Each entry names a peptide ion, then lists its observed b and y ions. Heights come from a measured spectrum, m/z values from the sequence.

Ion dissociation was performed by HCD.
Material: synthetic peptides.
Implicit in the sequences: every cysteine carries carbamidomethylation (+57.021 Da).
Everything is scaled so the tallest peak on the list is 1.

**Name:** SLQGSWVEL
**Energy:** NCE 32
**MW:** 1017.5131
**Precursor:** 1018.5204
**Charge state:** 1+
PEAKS
mz 201.123 intens 0.732 "b2"
mz 261.145 intens 0.342 "y2"
mz 329.182 intens 0.981 "b3"
mz 360.213 intens 0.241 "y3"
mz 386.203 intens 1.000 "b4"
mz 473.235 intens 0.717 "b5"
mz 659.315 intens 0.738 "b6"
mz 758.383 intens 0.408 "b7"

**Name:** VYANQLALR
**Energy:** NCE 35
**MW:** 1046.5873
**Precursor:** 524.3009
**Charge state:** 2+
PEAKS
mz 175.119 intens 0.437 "y1"
mz 263.139 intens 0.377 "b2"
mz 288.203 intens 0.124 "y2"
mz 334.176 intens 0.052 "b3"
mz 359.240 intens 0.202 "y3"
mz 472.324 intens 0.213 "y4"
mz 474.767 intens 0.035 "y8++"
mz 600.383 intens 0.121 "y5"
mz 689.362 intens 0.033 "b6"
mz 714.426 intens 0.323 "y6"
mz 785.463 intens 1.000 "y7"
mz 948.526 intens 0.224 "y8"

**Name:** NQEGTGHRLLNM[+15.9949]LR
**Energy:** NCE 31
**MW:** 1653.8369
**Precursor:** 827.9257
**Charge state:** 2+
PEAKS
mz 175.119 intens 0.711 "y1"
mz 243.109 intens 0.300 "b2"
mz 288.203 intens 0.135 "y2"
mz 372.151 intens 0.126 "b3"
mz 534.808 intens 0.089 "y8++"
mz 642.354 intens 1.000 "y11++"
mz 684.328 intens 0.098 "b12++"
mz 706.875 intens 0.065 "y12++"
mz 724.301 intens 0.060 "b7"
mz 770.904 intens 0.072 "y13++"
mz 880.402 intens 0.153 "b8"
mz 1106.570 intens 0.116 "b10"
mz 1220.613 intens 0.055 "b11"
mz 1367.648 intens 0.055 "b12"
mz 1480.733 intens 0.129 "b13"

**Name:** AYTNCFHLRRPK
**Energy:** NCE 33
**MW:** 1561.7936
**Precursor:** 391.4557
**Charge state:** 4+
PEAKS
mz 147.113 intens 0.256 "y1"
mz 186.127 intens 0.028 "y4+++"
mz 244.166 intens 1.000 "y2"
mz 335.230 intens 0.030 "y5++"
mz 400.267 intens 0.021 "y3"
mz 403.759 intens 0.097 "y6++"
mz 477.293 intens 0.151 "y7++"
mz 557.309 intens 0.334 "y8++"
mz 614.330 intens 0.510 "y9++"
mz 664.854 intens 0.230 "y10++"

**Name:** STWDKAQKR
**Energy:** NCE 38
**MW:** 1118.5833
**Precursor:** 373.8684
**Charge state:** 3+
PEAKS
mz 175.119 intens 1.000 "y1"
mz 189.087 intens 0.106 "b2"
mz 251.658 intens 0.028 "y4++"
mz 303.214 intens 0.126 "y2"
mz 315.706 intens 0.115 "y5++"
mz 373.219 intens 0.151 "y6++"
mz 431.272 intens 0.214 "y3"
mz 466.259 intens 0.050 "y7++"
mz 502.310 intens 0.738 "y4"
mz 630.405 intens 0.329 "y5"
mz 745.432 intens 0.427 "y6"

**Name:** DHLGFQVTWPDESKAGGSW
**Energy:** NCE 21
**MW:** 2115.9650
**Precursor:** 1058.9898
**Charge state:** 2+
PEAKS
mz 205.097 intens 0.020 "y1"
mz 253.093 intens 0.270 "b2"
mz 366.177 intens 0.275 "b3"
mz 423.199 intens 0.077 "b4"
mz 477.209 intens 0.112 "y5"
mz 570.267 intens 0.172 "b5"
mz 605.304 intens 0.048 "y6"
mz 692.336 intens 0.102 "y7"
mz 698.326 intens 0.177 "b6"
mz 797.394 intens 0.383 "b7"
mz 820.889 intens 0.033 "b14++"
mz 821.379 intens 0.144 "y8"
mz 856.407 intens 0.255 "b15++"
mz 884.918 intens 0.109 "b16++"
mz 898.442 intens 0.273 "b8"
mz 913.429 intens 0.114 "b17++"
mz 932.947 intens 0.180 "y17++"
mz 936.406 intens 0.047 "y9"
mz 956.945 intens 0.207 "b18++"
mz 1001.476 intens 0.263 "y18++"
mz 1033.458 intens 1.000 "y10"
mz 1084.521 intens 0.607 "b9"
mz 1219.538 intens 0.206 "y11"
mz 1296.601 intens 0.063 "b11"
mz 1320.585 intens 0.184 "y12"
mz 1419.654 intens 0.067 "y13"
mz 1425.643 intens 0.042 "b12"

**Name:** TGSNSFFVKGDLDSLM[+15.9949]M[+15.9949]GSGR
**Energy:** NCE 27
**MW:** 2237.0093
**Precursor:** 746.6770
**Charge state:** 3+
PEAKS
mz 159.076 intens 0.640 "b2"
mz 175.119 intens 0.168 "y1"
mz 232.140 intens 0.111 "y2"
mz 246.108 intens 0.307 "b3"
mz 319.172 intens 0.082 "y3"
mz 335.636 intens 0.398 "y6++"
mz 360.151 intens 0.195 "b4"
mz 376.194 intens 0.519 "y4"
mz 392.178 intens 0.177 "y7++"
mz 435.694 intens 0.200 "y8++"
mz 447.183 intens 0.193 "b5"
mz 523.229 intens 0.780 "y5"
mz 570.770 intens 0.066 "b11++"
mz 607.263 intens 0.146 "y11++"
mz 670.265 intens 1.000 "y6"
mz 684.825 intens 0.093 "b13++"
mz 699.821 intens 0.412 "y13++"
mz 728.341 intens 0.170 "b14++"
mz 749.355 intens 0.335 "y14++"
mz 783.349 intens 0.288 "y7"
mz 822.890 intens 0.795 "y15++"
mz 840.389 intens 0.189 "b8"
mz 870.381 intens 0.437 "y8"
mz 896.424 intens 0.706 "y16++"
mz 939.940 intens 0.604 "y17++"
mz 985.408 intens 0.338 "y9"
mz 996.961 intens 0.401 "y18++"
mz 1032.456 intens 0.148 "b20++"
mz 1040.477 intens 0.321 "y19++"
mz 1068.988 intens 0.248 "y20++"
mz 1140.532 intens 0.091 "b11"
mz 1270.540 intens 0.241 "y12"

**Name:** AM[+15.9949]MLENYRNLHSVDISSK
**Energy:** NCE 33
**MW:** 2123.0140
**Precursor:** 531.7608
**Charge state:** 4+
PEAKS
mz 147.113 intens 0.859 "y1"
mz 219.080 intens 0.444 "b2"
mz 234.145 intens 0.281 "y2"
mz 321.177 intens 0.262 "y3"
mz 434.261 intens 0.422 "y4"
mz 436.727 intens 0.111 "y8++"
mz 513.231 intens 0.092 "b8++"
mz 549.288 intens 0.471 "y5"
mz 550.291 intens 0.168 "y10++"
mz 554.613 intens 0.240 "y14+++"
mz 592.308 intens 0.621 "y15+++"
mz 635.988 intens 1.000 "y16+++"
mz 648.356 intens 0.270 "y6"
mz 685.000 intens 0.180 "y17+++"
mz 709.873 intens 0.129 "y12++"
mz 735.388 intens 0.579 "y7"
mz 766.894 intens 0.237 "y13++"
mz 831.416 intens 0.487 "y14++"
mz 872.447 intens 0.144 "y8"
mz 887.958 intens 0.362 "y15++"

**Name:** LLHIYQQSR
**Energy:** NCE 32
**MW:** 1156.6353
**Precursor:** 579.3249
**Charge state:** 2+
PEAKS
mz 175.119 intens 0.035 "y1"
mz 227.175 intens 0.023 "b2"
mz 262.151 intens 0.037 "y2"
mz 364.234 intens 0.454 "b3"
mz 390.210 intens 0.036 "y3"
mz 466.241 intens 1.000 "y7++"
mz 477.318 intens 0.053 "b4"
mz 518.268 intens 0.096 "y4"
mz 522.783 intens 0.118 "y8++"
mz 640.382 intens 0.012 "b5"
mz 681.331 intens 0.718 "y5"
mz 768.440 intens 0.007 "b6"
mz 794.416 intens 0.530 "y6"
mz 896.499 intens 0.005 "b7"
mz 931.474 intens 0.194 "y7"
mz 983.531 intens 0.003 "b8"
mz 1044.558 intens 0.009 "y8"

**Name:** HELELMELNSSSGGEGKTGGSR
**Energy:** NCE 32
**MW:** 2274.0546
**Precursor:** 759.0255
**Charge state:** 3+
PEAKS
mz 175.119 intens 0.214 "y1"
mz 267.109 intens 0.670 "b2"
mz 376.194 intens 0.168 "y4"
mz 380.193 intens 0.143 "b3"
mz 453.225 intens 0.226 "y10++"
mz 477.242 intens 0.440 "y5"
mz 496.741 intens 0.273 "y11++"
mz 509.235 intens 0.389 "b4"
mz 540.257 intens 0.168 "y12++"
mz 583.773 intens 0.163 "y13++"
mz 598.784 intens 0.162 "b10++"
mz 622.320 intens 0.590 "b5"
mz 640.795 intens 0.183 "y14++"
mz 662.358 intens 0.464 "y7"
mz 753.360 intens 0.752 "b6"
mz 827.378 intens 0.210 "y17++"
mz 848.422 intens 0.255 "y9"
mz 882.403 intens 1.000 "b7"
mz 883.921 intens 0.146 "y18++"
mz 905.444 intens 0.588 "y10"
mz 992.476 intens 0.697 "y11"
mz 995.487 intens 0.256 "b8"
mz 1004.984 intens 0.271 "y20++"
mz 1079.508 intens 0.493 "y12"
mz 1109.530 intens 0.127 "b9"
mz 1166.540 intens 0.510 "y13"
mz 1280.583 intens 0.302 "y14"
mz 1393.667 intens 0.158 "y15"

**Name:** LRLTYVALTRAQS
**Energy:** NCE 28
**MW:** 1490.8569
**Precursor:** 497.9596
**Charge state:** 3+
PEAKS
mz 106.050 intens 0.087 "y1"
mz 234.108 intens 0.013 "y2"
mz 270.192 intens 0.013 "b2"
mz 281.651 intens 0.008 "y5++"
mz 305.146 intens 0.013 "y3"
mz 324.197 intens 0.028 "b5++"
mz 338.193 intens 0.091 "y6++"
mz 373.732 intens 0.088 "b6++"
mz 383.277 intens 0.009 "b3"
mz 409.250 intens 0.074 "b7++"
mz 423.246 intens 0.011 "y8++"
mz 461.247 intens 0.120 "y4"
mz 465.792 intens 0.007 "b8++"
mz 484.324 intens 0.121 "b4"
mz 516.316 intens 0.027 "b9++"
mz 562.294 intens 0.837 "y5"
mz 594.367 intens 0.102 "b10++"
mz 629.885 intens 0.069 "b11++"
mz 647.388 intens 1.000 "b5"
mz 675.378 intens 0.658 "y6"
mz 693.914 intens 0.232 "b12++"
mz 746.416 intens 0.990 "y7"
mz 817.493 intens 0.438 "b7"
mz 845.484 intens 0.035 "y8"
mz 930.577 intens 0.031 "b8"

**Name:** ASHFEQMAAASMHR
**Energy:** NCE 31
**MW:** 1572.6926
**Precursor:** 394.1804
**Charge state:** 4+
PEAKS
mz 156.593 intens 0.039 "y2++"
mz 159.076 intens 0.136 "b2"
mz 175.119 intens 0.582 "y1"
mz 201.101 intens 0.018 "y5+++"
mz 222.113 intens 0.051 "y3++"
mz 265.629 intens 0.262 "y4++"
mz 286.627 intens 0.049 "b5++"
mz 292.139 intens 0.036 "y8+++"
mz 296.135 intens 0.337 "b3"
mz 301.147 intens 0.432 "y5++"
mz 312.178 intens 0.334 "y2"
mz 336.666 intens 0.404 "y6++"
mz 350.656 intens 0.055 "b6++"
mz 372.185 intens 0.317 "y7++"
mz 437.705 intens 0.032 "y8++"
mz 443.218 intens 0.476 "y3"
mz 530.250 intens 1.000 "y4"
mz 572.246 intens 0.272 "b5"
mz 601.287 intens 0.842 "y5"
mz 672.325 intens 0.458 "y6"
mz 700.298 intens 0.287 "b13++"
mz 700.305 intens 0.287 "b6"
mz 708.319 intens 0.029 "y12++"
mz 743.362 intens 0.188 "y7"
mz 831.345 intens 0.034 "b7"